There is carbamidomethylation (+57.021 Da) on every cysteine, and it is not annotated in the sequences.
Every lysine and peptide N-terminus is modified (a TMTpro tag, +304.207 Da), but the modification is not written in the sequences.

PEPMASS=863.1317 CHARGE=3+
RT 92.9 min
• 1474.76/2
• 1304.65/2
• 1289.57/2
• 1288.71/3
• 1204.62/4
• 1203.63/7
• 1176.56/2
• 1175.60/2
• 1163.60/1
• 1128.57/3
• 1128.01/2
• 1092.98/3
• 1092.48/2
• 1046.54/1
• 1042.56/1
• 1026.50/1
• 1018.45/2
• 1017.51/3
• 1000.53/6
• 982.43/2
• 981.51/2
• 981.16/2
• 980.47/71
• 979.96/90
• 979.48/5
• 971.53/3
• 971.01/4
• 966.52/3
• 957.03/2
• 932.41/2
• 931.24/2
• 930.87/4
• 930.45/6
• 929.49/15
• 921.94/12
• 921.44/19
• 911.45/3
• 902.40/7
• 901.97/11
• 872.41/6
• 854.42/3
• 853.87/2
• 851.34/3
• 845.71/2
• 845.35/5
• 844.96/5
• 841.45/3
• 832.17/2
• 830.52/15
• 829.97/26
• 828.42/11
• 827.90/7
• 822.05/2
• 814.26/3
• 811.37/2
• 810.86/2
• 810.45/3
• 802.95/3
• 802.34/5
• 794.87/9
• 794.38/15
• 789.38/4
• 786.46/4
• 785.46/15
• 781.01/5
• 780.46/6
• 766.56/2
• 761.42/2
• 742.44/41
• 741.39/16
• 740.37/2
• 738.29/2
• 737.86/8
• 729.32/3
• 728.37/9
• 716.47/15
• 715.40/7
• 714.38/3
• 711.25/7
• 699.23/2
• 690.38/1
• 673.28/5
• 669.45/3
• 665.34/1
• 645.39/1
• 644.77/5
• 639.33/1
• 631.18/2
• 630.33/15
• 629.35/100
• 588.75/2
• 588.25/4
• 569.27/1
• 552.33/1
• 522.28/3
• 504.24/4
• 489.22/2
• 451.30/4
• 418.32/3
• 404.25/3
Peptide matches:
1. LAGPAAFNELGELAGSGVPGAAASR (99%)
Molecular formula: C107[13C]7H184N30[15N]2O36; Monoisotopic mass: 2586.3727 Da; From protein: Uncharacterized protein (KY5_0716, A0A291Q2N8); Location: 1242-1266; Protein's organism: Streptomyces formicae
Annotation:
- y4, 404.25
- y7, 629.35
- y8, 728.37
- y10, 872.41
- y11, 929.49
- y12, 1000.53
- y18^2, 828.42
- b1, 418.32
- b5, 714.38
- b9, 1175.60
- b10, 1288.71
- b12, 1474.76
- b12^2, 737.86
- b13^2, 794.38
- b14^2, 829.97
- b18^2, 979.96
- y10-18, 854.42
- y11-18, 911.45
- b17-18^2, 921.44
- y9 or b6, 785.46
- y19^2 or b16^2, 901.97
- y7 13C, 630.33
- y8 13C, 729.32
- y11 13C, 930.45
- b9 13C, 1176.56
- b10 13C, 1289.57

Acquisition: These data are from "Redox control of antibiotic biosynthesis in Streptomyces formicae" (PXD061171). The sample is from Streptomyces formicae. The sample: material: whole-cell biomass; medium: SFM agar; time: 5 days growth. Digestion of the proteins employed trypsin. Recorded with CID fragmentation (instrument: Orbitrap Eclipse). MS2 resolution: low (0.5 m/z tolerance).